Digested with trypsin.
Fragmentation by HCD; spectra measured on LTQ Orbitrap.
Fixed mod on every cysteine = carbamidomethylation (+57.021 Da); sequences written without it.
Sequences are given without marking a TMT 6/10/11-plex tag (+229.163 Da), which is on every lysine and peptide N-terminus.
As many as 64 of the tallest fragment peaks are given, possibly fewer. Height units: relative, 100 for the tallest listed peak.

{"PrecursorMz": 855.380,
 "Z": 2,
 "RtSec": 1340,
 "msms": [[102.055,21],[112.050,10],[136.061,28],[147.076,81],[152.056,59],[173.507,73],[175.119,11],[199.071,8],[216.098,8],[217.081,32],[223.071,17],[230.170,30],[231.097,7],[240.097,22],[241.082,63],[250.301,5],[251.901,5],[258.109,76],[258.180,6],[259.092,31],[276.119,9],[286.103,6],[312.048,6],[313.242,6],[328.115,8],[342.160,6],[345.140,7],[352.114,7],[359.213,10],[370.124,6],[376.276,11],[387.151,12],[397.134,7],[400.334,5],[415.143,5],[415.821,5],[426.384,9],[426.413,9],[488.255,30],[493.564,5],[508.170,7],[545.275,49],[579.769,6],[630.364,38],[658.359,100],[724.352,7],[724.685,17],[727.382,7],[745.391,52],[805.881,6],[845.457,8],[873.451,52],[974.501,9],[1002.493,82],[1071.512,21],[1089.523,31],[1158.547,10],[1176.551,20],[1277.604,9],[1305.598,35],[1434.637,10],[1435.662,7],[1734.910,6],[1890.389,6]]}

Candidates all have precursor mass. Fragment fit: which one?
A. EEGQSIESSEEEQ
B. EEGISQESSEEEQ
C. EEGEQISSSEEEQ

Result: B, EEGISQESSEEEQ. For the b and y ions, the match counts are 11 for A, 13 for B and 10 for C.

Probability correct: 0.99
What each peak is: 147.076 = y1, 276.119 = y2, 359.213 = b1, 488.255 = b2, 545.275 = b3, 658.359 = b4, 745.391 = b5, 873.451 = b6, 1002.493 = b7, 1089.523 = b8, 1176.551 = b9, 1305.598 = b10, 1434.637 = b11, 258.109 = y2-H2O, 259.092 = y2-NH3, 387.151 = y3-H2O, 727.382 = b5-H2O, 1071.512 = b8-H2O, 1158.547 = b9-H2O, 630.364 = a4, 845.457 = a6, 974.501 = a7, 1277.604 = a10, 199.071 = int. ES-H2O, 216.098 = int. SQ, 217.081 = int. ES, 345.140 = int. SQE, 102.055 = imm. E, 230.170 = whole tag